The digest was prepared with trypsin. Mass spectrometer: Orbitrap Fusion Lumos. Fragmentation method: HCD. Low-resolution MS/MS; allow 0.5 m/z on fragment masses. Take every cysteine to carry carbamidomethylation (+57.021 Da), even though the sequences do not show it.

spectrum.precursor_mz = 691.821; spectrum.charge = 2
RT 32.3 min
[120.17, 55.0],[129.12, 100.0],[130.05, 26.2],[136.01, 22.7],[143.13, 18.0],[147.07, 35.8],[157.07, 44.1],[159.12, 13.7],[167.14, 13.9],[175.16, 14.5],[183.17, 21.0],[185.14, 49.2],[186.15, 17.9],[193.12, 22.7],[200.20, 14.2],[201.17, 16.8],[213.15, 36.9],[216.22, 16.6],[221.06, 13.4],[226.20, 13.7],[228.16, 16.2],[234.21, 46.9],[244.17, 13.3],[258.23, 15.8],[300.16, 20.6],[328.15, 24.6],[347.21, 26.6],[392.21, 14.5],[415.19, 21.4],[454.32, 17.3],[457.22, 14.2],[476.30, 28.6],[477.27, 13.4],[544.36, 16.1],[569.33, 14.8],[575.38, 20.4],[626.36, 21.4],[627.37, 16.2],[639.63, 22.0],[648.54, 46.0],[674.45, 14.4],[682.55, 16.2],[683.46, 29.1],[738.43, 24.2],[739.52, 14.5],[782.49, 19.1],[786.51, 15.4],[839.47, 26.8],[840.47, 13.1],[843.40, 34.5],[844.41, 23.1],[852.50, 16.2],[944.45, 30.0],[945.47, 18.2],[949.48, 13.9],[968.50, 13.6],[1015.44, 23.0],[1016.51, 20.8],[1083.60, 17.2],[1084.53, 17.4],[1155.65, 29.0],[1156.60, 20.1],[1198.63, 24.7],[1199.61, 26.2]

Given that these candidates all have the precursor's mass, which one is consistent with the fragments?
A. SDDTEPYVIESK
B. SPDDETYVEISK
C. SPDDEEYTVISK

Candidate B, SPDDETYVEISK.

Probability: 99%
Matched peaks: 129.12 y_1-H2O; 136.01 immonium Y; 147.07 y_1; 157.07 a_2; 167.14 b_2-H2O; 185.14 b_2; 234.21 y_2; 300.16 b_3; 347.21 y_3; 415.19 b_4; 476.30 y_4; 544.36 b_5; 575.38 y_5; 648.54 y_11 2+; 738.43 y_6; 739.52 y_6 isotope; 839.47 y_7; 840.47 y_7 isotope; 968.50 y_8; 1083.60 y_9; 1198.63 y_10